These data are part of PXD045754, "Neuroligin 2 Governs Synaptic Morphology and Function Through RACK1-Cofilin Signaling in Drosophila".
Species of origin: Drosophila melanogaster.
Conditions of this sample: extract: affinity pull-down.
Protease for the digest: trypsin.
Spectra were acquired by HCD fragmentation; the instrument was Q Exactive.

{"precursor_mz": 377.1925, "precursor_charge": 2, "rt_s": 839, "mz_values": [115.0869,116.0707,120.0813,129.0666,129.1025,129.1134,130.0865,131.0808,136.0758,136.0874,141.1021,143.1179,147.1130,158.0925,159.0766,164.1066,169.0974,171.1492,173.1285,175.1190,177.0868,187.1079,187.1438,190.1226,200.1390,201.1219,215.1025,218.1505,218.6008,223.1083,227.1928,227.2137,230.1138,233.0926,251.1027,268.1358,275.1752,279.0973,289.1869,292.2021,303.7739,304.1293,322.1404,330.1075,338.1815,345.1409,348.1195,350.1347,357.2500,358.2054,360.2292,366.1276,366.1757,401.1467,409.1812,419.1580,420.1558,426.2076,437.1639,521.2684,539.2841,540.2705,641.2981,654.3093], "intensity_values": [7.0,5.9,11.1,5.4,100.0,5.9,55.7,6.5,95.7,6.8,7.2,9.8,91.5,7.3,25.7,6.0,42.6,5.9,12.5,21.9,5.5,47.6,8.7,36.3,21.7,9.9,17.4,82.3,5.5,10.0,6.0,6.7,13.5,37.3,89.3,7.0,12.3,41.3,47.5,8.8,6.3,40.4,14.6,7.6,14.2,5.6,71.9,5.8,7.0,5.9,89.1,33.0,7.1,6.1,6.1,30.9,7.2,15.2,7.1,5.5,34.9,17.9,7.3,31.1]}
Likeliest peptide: VDYSAAK, probability 0.95
Mods: none
Precursor mass error: -0.0 ppm
Matched intensity: 54%
Bonds covered: 5 of 6
Measured neutral mass: 752.370 Da
Interpreted peaks: y1-H2O at 129.1025, y1-NH3 at 130.0865, immonium Y at 136.0758, y1 at 147.1130, a2 at 187.1079, y2-H2O at 200.1390, y2-NH3 at 201.1219, b2 at 215.1025, y2 at 218.1505, int SAA at 230.1138, y3 at 289.1869, int YSA-H2O at 304.1293, int YSA at 322.1404, int DYS-H2O at 348.1195, y4-H2O at 358.2054, int DYS at 366.1276, int DYSA at 437.1639, y5-H2O at 521.2684, y5 at 539.2841, y6 at 654.3093